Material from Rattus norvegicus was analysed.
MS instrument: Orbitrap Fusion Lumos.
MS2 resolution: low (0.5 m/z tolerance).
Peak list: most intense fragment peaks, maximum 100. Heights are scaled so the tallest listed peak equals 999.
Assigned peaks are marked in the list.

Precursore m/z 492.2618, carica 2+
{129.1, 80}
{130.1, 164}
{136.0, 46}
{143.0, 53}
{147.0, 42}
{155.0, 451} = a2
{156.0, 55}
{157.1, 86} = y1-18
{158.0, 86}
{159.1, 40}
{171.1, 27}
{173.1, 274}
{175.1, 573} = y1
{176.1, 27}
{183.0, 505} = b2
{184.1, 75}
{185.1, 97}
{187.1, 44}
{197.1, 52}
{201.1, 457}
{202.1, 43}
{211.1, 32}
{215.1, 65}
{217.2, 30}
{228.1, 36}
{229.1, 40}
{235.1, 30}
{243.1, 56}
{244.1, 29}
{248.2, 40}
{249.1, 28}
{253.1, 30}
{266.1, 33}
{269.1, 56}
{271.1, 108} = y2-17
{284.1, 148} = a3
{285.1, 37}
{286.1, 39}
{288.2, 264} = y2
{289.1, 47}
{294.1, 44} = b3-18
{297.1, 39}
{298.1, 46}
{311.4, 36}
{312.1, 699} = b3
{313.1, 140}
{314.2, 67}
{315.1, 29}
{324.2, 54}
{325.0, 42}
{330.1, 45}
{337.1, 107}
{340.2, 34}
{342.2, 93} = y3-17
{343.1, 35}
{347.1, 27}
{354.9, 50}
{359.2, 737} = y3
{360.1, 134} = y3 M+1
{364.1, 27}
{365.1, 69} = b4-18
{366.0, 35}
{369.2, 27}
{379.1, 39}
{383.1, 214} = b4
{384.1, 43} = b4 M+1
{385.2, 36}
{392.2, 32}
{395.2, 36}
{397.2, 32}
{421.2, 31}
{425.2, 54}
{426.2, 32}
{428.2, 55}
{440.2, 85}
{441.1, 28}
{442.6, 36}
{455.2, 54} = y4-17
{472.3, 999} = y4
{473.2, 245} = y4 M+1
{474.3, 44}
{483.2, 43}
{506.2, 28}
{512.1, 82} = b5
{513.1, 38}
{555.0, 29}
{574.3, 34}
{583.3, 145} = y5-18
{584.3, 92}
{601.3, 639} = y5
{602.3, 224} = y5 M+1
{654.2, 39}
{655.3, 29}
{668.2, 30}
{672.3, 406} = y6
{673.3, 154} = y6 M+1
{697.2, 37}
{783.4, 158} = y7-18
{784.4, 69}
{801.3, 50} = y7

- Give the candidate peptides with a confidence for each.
    (-17.03)-QAEAELALR [0.99]